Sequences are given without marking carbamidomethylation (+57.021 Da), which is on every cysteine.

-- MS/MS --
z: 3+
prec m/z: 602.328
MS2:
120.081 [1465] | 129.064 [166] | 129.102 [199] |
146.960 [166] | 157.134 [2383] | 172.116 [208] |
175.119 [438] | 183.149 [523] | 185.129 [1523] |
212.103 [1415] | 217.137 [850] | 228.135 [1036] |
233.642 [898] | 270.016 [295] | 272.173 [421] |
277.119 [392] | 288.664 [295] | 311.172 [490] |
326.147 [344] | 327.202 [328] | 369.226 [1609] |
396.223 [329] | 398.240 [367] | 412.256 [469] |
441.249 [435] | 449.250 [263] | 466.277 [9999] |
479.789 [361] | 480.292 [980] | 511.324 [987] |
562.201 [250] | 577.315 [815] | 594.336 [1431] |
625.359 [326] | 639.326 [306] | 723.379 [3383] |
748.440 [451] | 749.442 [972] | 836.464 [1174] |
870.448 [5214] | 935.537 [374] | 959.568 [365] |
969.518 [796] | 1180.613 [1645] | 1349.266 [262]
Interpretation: AIINVNPNVFEQPPPR
Probability: 99%
Modifications: none; Monoisotopic mass: 1803.9632 Da; Matched intensity: 84%; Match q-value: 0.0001; Residues the ladder does not order: A1-I2, I3-N4, P7-N8
Peak assignments:
- 466.277: y4
- 870.448: y7
- 723.379: y6
- 157.134: a2
- 1180.613: y10
- 369.226: y3
- 185.129: b2
- 120.081: imm F
- 594.336: y5
- 212.103: internal NP
- 836.464: b8
- 228.135: internal IN
- 511.324: b5
- 233.642: y4²⁺
- 577.315: y5-NH3
- 969.518: y8
- 311.172: internal VNP
- 412.256: b4
- 175.119: y1
- 441.249: internal INVN
- 272.173: y2
- 277.119: internal FE
- 935.537: b9
- 326.147: internal NPN
- 327.202: internal INV
- 449.250: y4-NH3

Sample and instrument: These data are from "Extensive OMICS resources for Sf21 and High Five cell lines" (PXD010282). Organisms in this study: Spodoptera frugiperda and Trichoplusia ni. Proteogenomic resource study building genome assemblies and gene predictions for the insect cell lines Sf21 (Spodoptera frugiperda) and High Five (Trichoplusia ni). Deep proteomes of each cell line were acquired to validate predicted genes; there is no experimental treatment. Conditions of this sample: strain: High Five; material: cells; extract: tryptic peptides, high pH reversed-phase prefractionated; method: MaxQuant Andromeda peak list, HCD FTMS. Cleaved with trypsin. Fragments with a clear isotope pattern were recalculated as singly charged ions.